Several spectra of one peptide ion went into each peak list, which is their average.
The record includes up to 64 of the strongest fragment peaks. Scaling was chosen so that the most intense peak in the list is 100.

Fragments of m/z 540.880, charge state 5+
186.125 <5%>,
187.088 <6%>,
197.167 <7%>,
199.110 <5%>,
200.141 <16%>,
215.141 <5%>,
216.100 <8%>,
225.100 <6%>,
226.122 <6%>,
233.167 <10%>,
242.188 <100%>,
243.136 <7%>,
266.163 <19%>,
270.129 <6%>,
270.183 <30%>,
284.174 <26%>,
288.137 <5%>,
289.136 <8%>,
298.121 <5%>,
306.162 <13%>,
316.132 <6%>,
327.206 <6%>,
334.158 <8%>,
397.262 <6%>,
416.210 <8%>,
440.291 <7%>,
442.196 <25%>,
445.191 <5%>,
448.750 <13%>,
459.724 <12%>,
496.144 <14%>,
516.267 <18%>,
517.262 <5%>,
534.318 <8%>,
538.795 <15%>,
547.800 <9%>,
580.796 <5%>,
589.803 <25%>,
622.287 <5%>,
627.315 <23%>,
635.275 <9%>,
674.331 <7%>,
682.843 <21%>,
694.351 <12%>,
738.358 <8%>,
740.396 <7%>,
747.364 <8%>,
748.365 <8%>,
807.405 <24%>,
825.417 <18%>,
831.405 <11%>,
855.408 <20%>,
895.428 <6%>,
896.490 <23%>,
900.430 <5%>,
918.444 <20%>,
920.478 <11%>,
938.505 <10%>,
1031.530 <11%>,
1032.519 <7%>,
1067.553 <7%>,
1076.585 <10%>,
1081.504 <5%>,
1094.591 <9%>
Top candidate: [Carbamidomethyl]-VLGKPQTDPTLEWFLSHCH[Carbamidomethyl]IHK
Chance of being right: 65%
Not ruled out: [Carbamidomethyl]-VLGKPQTDPTLEWFLSH[Carbamidomethyl]CHIHK [30%]
These differ only in where the modification sits.
Protein: DNA-binding transcriptional dual regulator CRP (crp, P0ACJ8) | Location: 2-23
Peak annotations (first sequence): y2 284.174, y3 397.262, y5 694.351, y6 831.405, y6^2 416.210, y7 918.444, y7^2 459.724, y8 1031.530, y8^2 516.267, y9^2 589.803, y10^2 682.843, y11^2 747.364, y16^3 674.331, b2 270.183, b3 327.206, b8 896.490, b8^2 448.750, b10 1094.591, b10^2 547.800, y2-H2O 266.163, y7-H2O 900.430, y9-H2O^2 580.796, y11-H2O^2 738.358, b10-H2O 1076.585, b10-H2O^2 538.795, a2 242.188, internal GK 186.125, internal PT 199.110, internal TL 215.141, internal SH 225.100, internal PQ 226.122, internal LE 243.136, internal EW-CO 288.137, internal EW-H2O 298.121, internal WF-CO 306.162, internal EW 316.132, internal WF 334.158, internal PQTD 442.196, internal PTLEW 627.315, y8 13C 1032.519

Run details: Source organism: Escherichia coli. Fragmentation type: HCD.